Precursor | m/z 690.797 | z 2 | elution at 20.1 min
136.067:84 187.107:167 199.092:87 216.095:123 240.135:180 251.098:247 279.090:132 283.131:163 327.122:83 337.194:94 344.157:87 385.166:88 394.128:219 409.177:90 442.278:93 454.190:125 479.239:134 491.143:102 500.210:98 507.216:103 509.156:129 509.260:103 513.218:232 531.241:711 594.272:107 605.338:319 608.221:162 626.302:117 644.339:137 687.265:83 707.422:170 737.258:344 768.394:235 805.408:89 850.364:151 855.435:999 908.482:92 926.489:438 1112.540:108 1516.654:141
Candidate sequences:
- DYDDVEIPANTE | secure
Formula: C58H85N13O26
Theoretical neutral mass: 1379.5729 Da
Share of listed intensity explained: 52%
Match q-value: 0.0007
Protein match: SLP adapter and CSK-interacting membrane protein (SCIMP, Q6UWF3)
Position in protein: 130-141
Organism: Homo sapiens
Neutral mass: 1379.579 Da
Marked peaks: y8-NH3 at 855.435, y5 at 531.241, b6 at 737.258, a2 at 251.098, y5-H2O at 513.218, b3 at 394.128, b5 at 608.221, b7 at 850.364, y6 at 644.339, b2 at 279.090, b4 at 509.156, internal NT at 216.095, y6-H2O at 626.302, b4-H2O at 491.143

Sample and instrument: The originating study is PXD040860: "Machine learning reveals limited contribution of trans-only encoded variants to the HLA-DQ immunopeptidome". Taxon: Homo sapiens. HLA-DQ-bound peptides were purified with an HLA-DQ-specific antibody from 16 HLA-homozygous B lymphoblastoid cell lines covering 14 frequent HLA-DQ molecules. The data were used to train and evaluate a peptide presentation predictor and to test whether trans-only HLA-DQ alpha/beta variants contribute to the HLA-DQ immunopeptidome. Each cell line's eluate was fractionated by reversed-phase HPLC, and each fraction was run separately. The samples were not digested with a protease. Measured on TripleTOF 5600.